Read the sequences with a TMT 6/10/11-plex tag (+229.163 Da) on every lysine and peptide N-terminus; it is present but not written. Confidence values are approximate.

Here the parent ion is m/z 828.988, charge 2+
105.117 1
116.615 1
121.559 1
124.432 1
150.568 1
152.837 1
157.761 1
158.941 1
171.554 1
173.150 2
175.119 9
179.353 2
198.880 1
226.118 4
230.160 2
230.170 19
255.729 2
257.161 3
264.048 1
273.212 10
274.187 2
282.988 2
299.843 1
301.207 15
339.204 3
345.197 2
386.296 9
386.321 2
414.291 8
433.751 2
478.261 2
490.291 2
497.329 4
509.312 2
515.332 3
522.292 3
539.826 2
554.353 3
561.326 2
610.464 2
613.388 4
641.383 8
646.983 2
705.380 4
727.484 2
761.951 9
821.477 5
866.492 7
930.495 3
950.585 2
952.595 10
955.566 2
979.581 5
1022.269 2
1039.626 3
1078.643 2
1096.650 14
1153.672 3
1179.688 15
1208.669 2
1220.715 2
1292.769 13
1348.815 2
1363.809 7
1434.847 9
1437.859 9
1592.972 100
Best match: ALM[Oxidation]GSPQLVAAVVR
Reliability: firm
Could also be: none
Theoretical neutral mass: 1655.9596 Da; Intensity explained: 48%; Bonds covered: 9 of 13; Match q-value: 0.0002; Protein's organism: Canis lupus
Annotation: 175.119 y1 | 274.187 y2 | 515.332 y5 | 727.484 y7 | 952.595 y9 | 1039.626 y10 | 1096.650 y11 | 301.207 b1 | 414.291 b2 | 561.326 b3 | 705.380 b5 | 930.495 b7 | 257.161 y2-17 | 1078.643 y11-18 | 539.826 y11-18(2+) | 1179.688 y12-64 | 1292.769 y13-64 | 497.329 b3-64 | 554.353 b4-64 | 641.383 b5-64 | 866.492 b7-64 | 979.581 b8-64 | 1220.715 b11-64 | 273.212 a1 | 386.296 a2 | 339.204 int PQL | 509.312 int PQLVA | 230.170 intact tag

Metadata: The sample comes from Canis lupus familiaris. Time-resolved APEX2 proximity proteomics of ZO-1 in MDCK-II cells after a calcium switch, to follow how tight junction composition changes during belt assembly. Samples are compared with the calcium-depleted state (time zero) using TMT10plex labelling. Recorded for this sample: strain: MDCK-II. The proteins had been digested by trypsin. The measurements were made on Orbitrap Fusion Lumos.